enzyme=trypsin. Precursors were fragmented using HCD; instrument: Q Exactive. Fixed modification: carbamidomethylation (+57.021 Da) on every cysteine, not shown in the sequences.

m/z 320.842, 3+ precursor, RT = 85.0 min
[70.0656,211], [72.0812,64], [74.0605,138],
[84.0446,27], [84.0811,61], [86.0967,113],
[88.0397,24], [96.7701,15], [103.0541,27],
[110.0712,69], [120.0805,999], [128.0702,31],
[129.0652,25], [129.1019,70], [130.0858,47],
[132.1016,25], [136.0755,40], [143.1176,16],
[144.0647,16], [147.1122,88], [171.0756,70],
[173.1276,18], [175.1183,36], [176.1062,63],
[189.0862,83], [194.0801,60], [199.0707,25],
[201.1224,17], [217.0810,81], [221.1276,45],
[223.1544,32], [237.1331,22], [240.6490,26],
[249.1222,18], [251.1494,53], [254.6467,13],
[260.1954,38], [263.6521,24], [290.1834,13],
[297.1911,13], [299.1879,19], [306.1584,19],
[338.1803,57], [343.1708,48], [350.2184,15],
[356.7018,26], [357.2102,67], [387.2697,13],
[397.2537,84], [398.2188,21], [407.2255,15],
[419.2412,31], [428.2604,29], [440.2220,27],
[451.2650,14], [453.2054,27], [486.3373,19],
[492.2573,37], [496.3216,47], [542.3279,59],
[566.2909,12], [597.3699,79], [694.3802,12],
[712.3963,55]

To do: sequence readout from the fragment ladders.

A precursor at m/z 320.842 with charge 3+ means a neutral mass of 959.504 Da.

For the y series, read from the C-terminus and start from water plus a proton (19.018):
y1 147.1122: +128.0944 = K
y2 260.1954: +113.0832 = L/I
y3 397.2537: +137.0583 = H
y4 496.3216: +99.0679 = V
y5 597.3699: +101.0483 = T
y6 712.3963: +115.0264 = D
Step from the last y ion to MH+: 248.12 = maybe F + T; order not shown

From these steps alone: [gap 248.12]DTVHLK. Mass does not tell L from I, so L stands for either.

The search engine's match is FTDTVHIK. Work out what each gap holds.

FT weighs 248.116, for the gap of 248.12.
The whole peptide comes to 959.508 Da, against 959.504 measured.

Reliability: very strong, 99%
Marked peaks: 72.08 is imm V, 74.06 is y1++, 84.08 is imm K-NH3, 86.10 is imm L/I, 88.04 is imm D, 110.07 is imm H, 120.08 is imm F, 129.10 is y1-H2O, 130.09 is y1-NH3, 147.11 is y1, 173.13 is internal TV-CO, 189.09 is internal TD-CO, 199.07 is internal TD-H2O, 201.12 is internal TV, 217.08 is internal TD, 221.13 is a2, 223.15 is internal HI-CO, 237.13 is internal VH, 249.12 is b2, 251.15 is internal HI, 260.20 is y2, 290.18 is y5-H2O++, 299.19 is y5++, 338.18 is internal TVH, 350.22 is internal VHI, 356.70 is y6++, 397.25 is y3, 398.22 is y7-H2O++, 407.23 is y7++, 451.27 is internal TVHI, 453.21 is internal DTVH, 496.32 is y4, 597.37 is y5, 694.38 is y6-H2O, 712.40 is y6